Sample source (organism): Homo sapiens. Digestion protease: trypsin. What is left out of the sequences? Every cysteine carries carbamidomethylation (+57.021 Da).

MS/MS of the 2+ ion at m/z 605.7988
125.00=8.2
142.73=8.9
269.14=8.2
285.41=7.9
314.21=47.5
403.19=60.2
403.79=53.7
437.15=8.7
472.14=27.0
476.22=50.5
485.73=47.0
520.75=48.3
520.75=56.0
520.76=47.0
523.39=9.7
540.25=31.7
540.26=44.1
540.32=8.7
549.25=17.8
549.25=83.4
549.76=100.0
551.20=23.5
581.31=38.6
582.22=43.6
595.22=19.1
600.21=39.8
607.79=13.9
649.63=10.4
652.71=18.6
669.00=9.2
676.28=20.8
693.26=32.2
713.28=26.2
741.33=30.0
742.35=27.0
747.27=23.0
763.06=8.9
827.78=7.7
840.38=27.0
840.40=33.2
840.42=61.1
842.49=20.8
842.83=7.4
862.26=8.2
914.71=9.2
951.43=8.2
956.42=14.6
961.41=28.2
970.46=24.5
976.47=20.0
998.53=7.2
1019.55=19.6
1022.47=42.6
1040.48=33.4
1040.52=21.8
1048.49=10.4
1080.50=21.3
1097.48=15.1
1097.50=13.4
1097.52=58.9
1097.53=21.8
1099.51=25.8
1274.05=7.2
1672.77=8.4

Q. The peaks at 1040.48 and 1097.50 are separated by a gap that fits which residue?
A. Between the peaks lies a gap of 57.02, matching glycine (G), for which the residue mass is 57.02.

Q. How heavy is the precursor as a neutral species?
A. A neutral mass of 1209.583 Da follows from (m/z − 1.00728) × 2.

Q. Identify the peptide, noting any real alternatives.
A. LGAEVY(ph)HTLK, confident

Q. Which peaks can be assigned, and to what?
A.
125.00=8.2 ?
142.73=8.9 ?
269.14=8.2 ?
285.41=7.9 ?
314.21=47.5 ?
403.19=60.2 ?
403.79=53.7 ?
437.15=8.7 ?
472.14=27.0 int EVY(ph)
476.22=50.5 y7-H2O^2
485.73=47.0 ?
520.75=48.3 y8^2
520.75=56.0 ?
520.76=47.0 ?
523.39=9.7 ?
540.25=31.7 y9-H2O^2
540.26=44.1 ?
540.32=8.7 ?
549.25=17.8 ?
549.25=83.4 y9^2
549.76=100.0 ?
551.20=23.5 ?
581.31=38.6 ?
582.22=43.6 ?
595.22=19.1 int Y(ph)HTL
600.21=39.8 ?
607.79=13.9 ?
649.63=10.4 ?
652.71=18.6 ?
669.00=9.2 ?
676.28=20.8 ?
693.26=32.2 ?
713.28=26.2 b6
741.33=30.0 y5
742.35=27.0 ?
747.27=23.0 ?
763.06=8.9 ?
827.78=7.7 ?
840.38=27.0 ?
840.40=33.2 y6
840.42=61.1 ?
842.49=20.8 ?
842.83=7.4 ?
862.26=8.2 ?
914.71=9.2 ?
951.43=8.2 y7-H2O
956.42=14.6 ?
961.41=28.2 ?
970.46=24.5 ?
976.47=20.0 ?
998.53=7.2 ?
1019.55=19.6 ?
1022.47=42.6 y8-H2O
1040.48=33.4 y8
1040.52=21.8 ?
1048.49=10.4 ?
1080.50=21.3 ?
1097.48=15.1 ?
1097.50=13.4 y9
1097.52=58.9 ?
1097.53=21.8 ?
1099.51=25.8 ?
1274.05=7.2 ?
1672.77=8.4 ?

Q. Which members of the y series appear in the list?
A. y5, y6, y8 and y9.